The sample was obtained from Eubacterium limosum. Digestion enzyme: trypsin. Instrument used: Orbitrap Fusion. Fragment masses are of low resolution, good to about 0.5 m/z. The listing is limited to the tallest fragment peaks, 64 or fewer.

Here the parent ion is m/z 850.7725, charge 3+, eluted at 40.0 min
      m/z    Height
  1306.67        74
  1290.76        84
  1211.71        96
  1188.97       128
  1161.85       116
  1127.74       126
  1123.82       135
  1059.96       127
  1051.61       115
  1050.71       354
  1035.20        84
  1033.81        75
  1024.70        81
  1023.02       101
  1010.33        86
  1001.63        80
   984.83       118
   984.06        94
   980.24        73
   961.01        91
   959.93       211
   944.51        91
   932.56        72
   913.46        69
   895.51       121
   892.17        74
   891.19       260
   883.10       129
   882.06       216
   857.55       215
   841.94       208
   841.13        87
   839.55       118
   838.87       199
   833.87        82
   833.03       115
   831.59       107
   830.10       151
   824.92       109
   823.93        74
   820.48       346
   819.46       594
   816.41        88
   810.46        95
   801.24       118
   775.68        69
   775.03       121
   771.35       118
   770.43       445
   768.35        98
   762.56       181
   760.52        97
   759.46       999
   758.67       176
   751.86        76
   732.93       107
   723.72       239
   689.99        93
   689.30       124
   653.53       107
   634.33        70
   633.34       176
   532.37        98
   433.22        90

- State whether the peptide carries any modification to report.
  No modifications to list.

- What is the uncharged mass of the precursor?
  First m/z − 1.00728, then × 3: 2549.296 Da.

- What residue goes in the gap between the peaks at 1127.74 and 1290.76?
  The peaks are 163.02 apart, matching tyrosine (Y) with residue mass 163.06.

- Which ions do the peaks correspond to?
  y3 433.22
y4 532.37
y5 633.34
y6 762.56
y7 819.46
y8 932.56
y15(2+) 891.19
y18(2+) 1033.81
b7 770.43
b10 1127.74
b11 1290.76
b13(2+) 759.46
b18(2+) 1010.33
b19(2+) 1059.96
b21(2+) 1188.97
b15-H2O(2+) 857.55
b19-H2O(2+) 1050.71
a8 839.55
y5+i 634.33
b7+i 771.35
y7+i 820.48

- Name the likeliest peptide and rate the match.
  EILEEGVPFIYVQTIGETVEER
Estimated probability: 99%

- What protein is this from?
  Transaldolase (B2M23_05685, A0AAC9QSS6), residues 43 to 64; the same sequence is also encoded elsewhere (other genes: 1).